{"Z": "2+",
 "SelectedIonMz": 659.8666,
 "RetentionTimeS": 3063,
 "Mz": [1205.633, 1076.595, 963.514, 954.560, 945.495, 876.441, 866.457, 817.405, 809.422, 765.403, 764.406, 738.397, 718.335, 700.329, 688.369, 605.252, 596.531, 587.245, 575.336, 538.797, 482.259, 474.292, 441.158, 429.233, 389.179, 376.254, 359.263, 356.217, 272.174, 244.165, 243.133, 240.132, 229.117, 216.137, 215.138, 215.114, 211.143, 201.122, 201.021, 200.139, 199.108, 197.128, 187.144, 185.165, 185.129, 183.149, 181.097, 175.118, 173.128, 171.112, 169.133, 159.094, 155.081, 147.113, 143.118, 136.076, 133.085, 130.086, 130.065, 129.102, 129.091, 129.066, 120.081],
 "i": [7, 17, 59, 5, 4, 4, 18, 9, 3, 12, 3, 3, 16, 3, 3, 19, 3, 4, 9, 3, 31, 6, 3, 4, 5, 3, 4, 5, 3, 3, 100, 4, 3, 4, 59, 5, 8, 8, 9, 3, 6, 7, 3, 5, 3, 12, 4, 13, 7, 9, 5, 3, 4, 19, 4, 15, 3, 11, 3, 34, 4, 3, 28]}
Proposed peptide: IELPTW(kyn)TDIVK - fairly confident
Chemical formula: C61H99N13O19
Calculated monoisotopic mass: 1317.7180 Da
Mass error: +0.5 ppm
Backbone bonds with an ion: 9 of 10
Neutral mass: 1317.719 Da
Order not fixed by the main ion series: I9-V10
Peak annotations:
- 243.13: b2
- 215.14: a2
- 963.51: y8
- 129.10: y1-H2O
- 482.26: y8^2
- 147.11: y1
- 605.25: int PTW(kyn)TD
- 866.46: y7
- 1076.60: y9
- 718.34: int PTW(kyn)TDI
- 183.15: int LP-CO
- 765.40: y6
- 130.09: y1-NH3
- 575.34: y5
- 171.11: int PT-CO
- 211.14: int LP
- 201.12: int DI-CO
- 1205.63: y10
- 199.11: int PT
- 474.29: y4
- 389.18: int PTW(kyn)
- 356.22: b3
- 945.50: y8-H2O
- 181.10: int PT-H2O
- 429.23: int TDIV
- 359.26: y3
- 538.80: y9^2
- 229.12: int DI
- 159.09: W immonium

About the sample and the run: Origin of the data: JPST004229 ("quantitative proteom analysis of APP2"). Sample source (organism): Arabidopsis thaliana. Digestion: trypsin. Fragmentation was carried out by HCD, with Orbitrap Exploris 480 as the instrument.